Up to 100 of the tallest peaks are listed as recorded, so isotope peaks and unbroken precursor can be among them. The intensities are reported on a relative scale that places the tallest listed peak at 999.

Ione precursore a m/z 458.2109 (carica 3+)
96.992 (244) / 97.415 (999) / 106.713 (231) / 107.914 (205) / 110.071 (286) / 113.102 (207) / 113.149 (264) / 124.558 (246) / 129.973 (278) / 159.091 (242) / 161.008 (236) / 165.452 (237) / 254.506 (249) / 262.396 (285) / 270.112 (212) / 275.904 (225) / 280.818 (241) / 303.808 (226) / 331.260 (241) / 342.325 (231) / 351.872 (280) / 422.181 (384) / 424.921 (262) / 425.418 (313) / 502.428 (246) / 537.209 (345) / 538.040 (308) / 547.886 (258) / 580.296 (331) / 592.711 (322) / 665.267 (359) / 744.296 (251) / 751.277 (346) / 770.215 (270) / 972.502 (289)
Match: KWQHQQDSC(+57.02)R 75%
Fragment annotation:
422.18,y3 +SC(+57.02)R
537.21,y4 +D
665.27,y5 +Q
580.30,b4
110.07,H immonium
159.09,W immonium

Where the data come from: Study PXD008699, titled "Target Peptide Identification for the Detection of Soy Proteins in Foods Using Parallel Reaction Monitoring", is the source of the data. Organism: Glycine max. Conditions of this sample: material: seed (soy ingredient); extract: Tris-HCl urea DTT PVPP buffer, tryptic digest. Cleavage enzyme: trypsin. Spectra from Q Exactive, fragmentation method HCD.